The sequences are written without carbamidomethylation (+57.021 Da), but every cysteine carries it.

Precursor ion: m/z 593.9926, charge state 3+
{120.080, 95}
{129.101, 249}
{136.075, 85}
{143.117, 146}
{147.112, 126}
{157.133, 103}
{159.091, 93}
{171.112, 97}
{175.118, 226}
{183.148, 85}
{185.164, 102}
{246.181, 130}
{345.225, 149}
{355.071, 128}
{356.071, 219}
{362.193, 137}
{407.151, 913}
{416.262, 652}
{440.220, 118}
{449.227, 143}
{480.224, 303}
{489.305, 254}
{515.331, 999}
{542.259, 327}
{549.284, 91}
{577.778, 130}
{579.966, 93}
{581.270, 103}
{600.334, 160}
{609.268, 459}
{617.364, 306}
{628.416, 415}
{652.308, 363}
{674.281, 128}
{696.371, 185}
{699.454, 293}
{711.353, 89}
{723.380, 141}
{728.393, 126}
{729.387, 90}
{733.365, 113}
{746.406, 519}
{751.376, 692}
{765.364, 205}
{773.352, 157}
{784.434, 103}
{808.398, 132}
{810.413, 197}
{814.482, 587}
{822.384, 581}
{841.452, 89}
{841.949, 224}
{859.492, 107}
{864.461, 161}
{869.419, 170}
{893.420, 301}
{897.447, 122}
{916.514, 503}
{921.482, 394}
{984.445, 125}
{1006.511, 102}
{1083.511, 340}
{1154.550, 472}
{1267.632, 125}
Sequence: GSIAHDAVIGLEQGSVVK
Probability: 0.99
Mods: none
Chemical formula: C77H130N22O26
Error: +1.9 ppm
Protein's organism: Mycobacterium tuberculosis
Observed mass: 1778.956 Da
Order taken from the database: G1-D6, G14-V16
Peak identities:
147.112,y(1)
246.181,y(2)
489.305,y(5)
617.364,y(6)
746.406,y(7)
859.492,y(8)
916.514,y(9)
581.270,b(6)
652.308,b(7)
751.376,b(8)
864.461,b(9)
921.482,b(10)
129.101,y(1)-18
600.334,y(6)-17
728.393,y(7)-18
729.387,y(7)-17
733.365,b(8)-18
723.380,a(8)
Probably mixed in: VDDRPINSADALVAAVR, charge 3, m/z 594.66; its peaks: y(1) 175.118, y(3) 345.225, y(4) 416.262, y(5) 515.331, y(6) 628.416, b(6) 696.371, y(7) 699.454, b(7) 810.413, y(8) 814.482, b(8) 897.447, b(10) 1083.511, b(11) 1154.550, b(12) 1267.632

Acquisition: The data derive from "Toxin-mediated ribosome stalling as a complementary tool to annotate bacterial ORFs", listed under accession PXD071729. Species of origin: Mycobacterium tuberculosis H37Rv. Protein digestion was performed with trypsin. Measurements were performed with Orbitrap Eclipse as the instrument.